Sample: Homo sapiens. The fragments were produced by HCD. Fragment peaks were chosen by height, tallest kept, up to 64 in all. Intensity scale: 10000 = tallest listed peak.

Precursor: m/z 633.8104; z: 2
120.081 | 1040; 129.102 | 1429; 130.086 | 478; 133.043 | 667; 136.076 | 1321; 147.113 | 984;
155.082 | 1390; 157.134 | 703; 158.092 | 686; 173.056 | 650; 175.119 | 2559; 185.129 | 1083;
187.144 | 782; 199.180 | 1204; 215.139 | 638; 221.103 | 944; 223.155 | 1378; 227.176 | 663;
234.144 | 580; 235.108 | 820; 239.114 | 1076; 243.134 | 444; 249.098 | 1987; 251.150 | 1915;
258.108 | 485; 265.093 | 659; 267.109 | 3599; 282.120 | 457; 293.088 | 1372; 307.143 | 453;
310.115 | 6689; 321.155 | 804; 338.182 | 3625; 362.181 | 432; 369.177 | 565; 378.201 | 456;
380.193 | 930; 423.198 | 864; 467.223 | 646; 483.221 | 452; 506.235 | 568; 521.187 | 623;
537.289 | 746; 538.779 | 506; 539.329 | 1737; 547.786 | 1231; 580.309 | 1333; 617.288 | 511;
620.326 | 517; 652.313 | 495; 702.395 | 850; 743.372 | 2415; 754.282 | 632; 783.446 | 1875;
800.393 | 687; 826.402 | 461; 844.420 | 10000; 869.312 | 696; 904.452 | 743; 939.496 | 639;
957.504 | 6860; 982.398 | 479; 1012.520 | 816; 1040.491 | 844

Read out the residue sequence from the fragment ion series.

The 2+ precursor at m/z 633.8104 corresponds to a neutral mass of 1265.606 Da.

y ions, from the C-terminus, starting at water plus a proton (19.018):
y1 175.119: +156.101 = R
y2 338.182: +163.063 = Y
y3 467.223: +129.041 = E
y4 580.309: +113.086 = L/I
y5 743.372: +163.063 = Y
y6 844.420: +101.048 = T
y7 957.504: +113.084 = L/I
Gap between the last y ion and the whole peptide (MH+): 309.11 = a gap that this step does not resolve

b ions: N-terminus first, starting mass one proton (1.007):
b 173.056: +172.049 = a gap that could be D + G
b 310.115: +137.059 = H
b 423.198: +113.083 = L/I
b 800.393: +377.195 = a gap that this step does not resolve
Last b ion to whole peptide (MH+, less water): 448.21 = a gap that this step does not resolve

Together the steps give <gap 172.049>HLTYLEYR, with each open stretch written as its mass. L is written for L/I.

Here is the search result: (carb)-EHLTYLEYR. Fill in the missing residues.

(carb)-E accounts for the 172.049 gap (calc. 172.048).
Peptide mass: 1265.604 Da (calculated).

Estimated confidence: near certain, 99%
Assigned peaks: 136.076 immonium Y, 158.092 y1-NH3, 173.056 b1, 175.119 y1, 187.144 internal LT-CO, 215.139 internal LT, 223.155 internal HL-CO, 243.134 internal LE, 251.150 internal HL, 282.120 a2, 310.115 b2, 321.155 y2-NH3, 338.182 y2, 378.201 internal LTY, 423.198 b3, 467.223 y3, 506.235 b4-H2O, 538.779 y8-H2O²⁺, 547.786 y8²⁺, 580.309 y4, 743.372 y5, 800.393 b6, 826.402 y6-H2O, 844.420 y6, 939.496 y7-H2O, 957.504 y7